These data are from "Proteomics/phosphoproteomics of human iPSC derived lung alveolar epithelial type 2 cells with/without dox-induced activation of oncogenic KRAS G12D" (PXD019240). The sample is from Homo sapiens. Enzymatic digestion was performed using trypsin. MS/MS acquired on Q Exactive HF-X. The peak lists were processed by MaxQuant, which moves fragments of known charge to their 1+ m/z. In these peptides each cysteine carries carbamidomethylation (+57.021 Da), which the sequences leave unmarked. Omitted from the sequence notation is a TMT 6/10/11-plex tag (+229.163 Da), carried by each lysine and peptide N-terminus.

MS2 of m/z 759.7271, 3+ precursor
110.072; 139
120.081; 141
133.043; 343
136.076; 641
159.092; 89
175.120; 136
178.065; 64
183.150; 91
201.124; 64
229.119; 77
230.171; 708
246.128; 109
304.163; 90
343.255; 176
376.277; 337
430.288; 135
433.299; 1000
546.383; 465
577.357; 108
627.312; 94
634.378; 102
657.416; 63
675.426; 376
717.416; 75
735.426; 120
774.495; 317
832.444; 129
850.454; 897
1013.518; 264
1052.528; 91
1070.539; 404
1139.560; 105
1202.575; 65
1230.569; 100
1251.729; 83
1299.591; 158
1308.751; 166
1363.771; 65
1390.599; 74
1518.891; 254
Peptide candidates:
#1 ISFGTDYGCCIVELGK	firm, 99%
Modifications: only the fixed ones
Molecular formula: C95[13C]8H163N21[15N]2O30S2
Calculated monoisotopic mass: 2276.1587 Da
Precursor mass error: +0.4 ppm
Cleavages seen: 15 of 15
Protein match: Exosome complex component RRP45 (EXOSC9, Q06265)
Taxon: Homo sapiens
Stretches of unproven order: none
Annotation: Imm-F (120.081); Imm-C(cam) (133.043); Imm-Y (136.076); int VE-CO (201.124); int VE (229.119); intact tag (230.171); b1 (343.255); y1 (376.277); b2 (430.288); y2 (433.299); y3 (546.383); b3 (577.357); b4 (634.378); y4-H2O (657.416); y4 (675.426); b5-H2O (717.416); b5 (735.426); y5 (774.495); b6-H2O (832.444); b6 (850.454); b7 (1013.518); b8-H2O (1052.528); b8 (1070.539); a9 (1202.575); b9 (1230.569); b10 (1390.599)